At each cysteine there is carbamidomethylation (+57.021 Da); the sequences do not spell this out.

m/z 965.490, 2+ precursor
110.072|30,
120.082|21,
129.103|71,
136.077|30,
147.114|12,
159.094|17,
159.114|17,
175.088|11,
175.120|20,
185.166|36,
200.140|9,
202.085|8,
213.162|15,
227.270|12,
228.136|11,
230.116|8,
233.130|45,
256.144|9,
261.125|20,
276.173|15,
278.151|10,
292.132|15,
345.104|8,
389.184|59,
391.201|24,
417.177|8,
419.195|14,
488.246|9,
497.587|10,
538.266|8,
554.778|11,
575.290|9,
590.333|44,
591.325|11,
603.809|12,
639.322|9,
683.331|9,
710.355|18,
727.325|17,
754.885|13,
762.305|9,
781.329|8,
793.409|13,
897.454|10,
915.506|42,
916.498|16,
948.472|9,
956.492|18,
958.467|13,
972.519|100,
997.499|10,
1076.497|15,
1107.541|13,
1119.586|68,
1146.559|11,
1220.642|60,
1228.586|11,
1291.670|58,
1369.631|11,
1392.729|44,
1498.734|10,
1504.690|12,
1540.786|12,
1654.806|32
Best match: FKDFTATFGPLDSLNTR [strong, 95%]
Modified residues: none
Molecular formula: C88H132N22O27
Intensity explained: 48%
Protein: Pyruvate carboxylase, mitochondrial (PC, P11498)
Location: 1020-1036
Specificity: one end was not made by the enzyme
Order not shown by the fragments: F1-K2, P10-D12, S13-L14
Marked peaks: 120.082 imm F, 175.120 y1, 200.140 int. LN-CO, 228.136 int. LN, 276.173 b2, 391.201 b3, 538.266 b4, 590.333 y5, 639.322 b5, 710.355 b6, 793.409 b7-H2O, 915.506 y8, 956.492 precursor-H2O++, 958.467 b8, 972.519 y9, 997.499 b9-H2O, 1119.586 y10, 1220.642 y11, 1291.670 y12, 1392.729 y13, 1540.786 b14, 1654.806 b15

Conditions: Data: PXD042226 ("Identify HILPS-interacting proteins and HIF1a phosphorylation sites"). organism=Homo sapiens. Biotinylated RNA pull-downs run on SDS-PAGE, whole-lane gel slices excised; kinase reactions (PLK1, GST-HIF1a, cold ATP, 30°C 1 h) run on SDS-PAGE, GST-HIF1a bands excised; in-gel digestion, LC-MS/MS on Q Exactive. Conditions of this sample: material: RNA pull-down eluate; treatment: bait: biotinylated sense HILPS RNA. Cleaved with trypsin. Data were collected with HCD fragmentation on Q Exactive.